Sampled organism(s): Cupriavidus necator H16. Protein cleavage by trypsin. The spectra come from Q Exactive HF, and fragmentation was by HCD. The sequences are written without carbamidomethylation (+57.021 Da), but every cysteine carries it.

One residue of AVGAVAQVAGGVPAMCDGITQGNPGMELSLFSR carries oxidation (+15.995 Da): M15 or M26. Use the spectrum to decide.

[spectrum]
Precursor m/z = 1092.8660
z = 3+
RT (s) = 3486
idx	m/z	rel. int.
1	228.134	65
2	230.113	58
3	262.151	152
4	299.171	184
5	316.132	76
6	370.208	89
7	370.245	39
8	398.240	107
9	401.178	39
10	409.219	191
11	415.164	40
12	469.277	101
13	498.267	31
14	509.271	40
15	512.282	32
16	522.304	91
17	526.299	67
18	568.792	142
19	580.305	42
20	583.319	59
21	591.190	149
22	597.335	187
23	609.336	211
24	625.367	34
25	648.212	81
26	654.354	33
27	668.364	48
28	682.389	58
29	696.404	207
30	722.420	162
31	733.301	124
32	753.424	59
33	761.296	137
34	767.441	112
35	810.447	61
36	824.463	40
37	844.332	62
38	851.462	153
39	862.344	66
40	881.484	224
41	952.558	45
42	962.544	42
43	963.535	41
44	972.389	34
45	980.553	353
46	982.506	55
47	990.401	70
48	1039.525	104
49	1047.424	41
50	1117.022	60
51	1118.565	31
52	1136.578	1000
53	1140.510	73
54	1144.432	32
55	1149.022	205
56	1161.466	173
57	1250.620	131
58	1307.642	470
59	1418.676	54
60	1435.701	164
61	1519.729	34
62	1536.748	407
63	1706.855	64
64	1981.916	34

M15 is the site: AVGAVAQVAGGVPAM(ox)CDGITQGNPGMELSLFSR. When tested against y10 at 1136.578, y12 at 1307.642 and y13 at 1435.701, the placement at M15 holds and the placement at M26 does not.

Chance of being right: 0.99
Fragment matches:
y2 262.151
y3 409.219
y4 522.304
y5 609.336
y6 722.420
y7 851.462
y8 982.506
y9 1039.525
y10 1136.578
y10²⁺ 568.792
y11 1250.620
y12 1307.642
y13 1435.701
y14 1536.748
y16 1706.855
y18 1981.916
y21²⁺ 1149.022
b3 228.134
b4 299.171
b5 398.240
b6 469.277
b7 597.335
b8 696.404
b9 767.441
b10 824.463
b11 881.484
b12 980.553
y10-H2O 1118.565
y13-NH3 1418.676
y14-NH3 1519.729
y21-CH4SO²⁺ 1117.022
y21-NH3²⁺ 1140.510
b7-NH3 580.305
b12-H2O 962.544
b12-NH3 963.535
a5 370.245
a12 952.558
int. TQ 230.113
int. PAM(ox) 316.132
int. AVAQ 370.208
int. TQGN 401.178
int. PGME 415.164
int. PAM(ox)CD 591.190
int. PAM(ox)CDG 648.212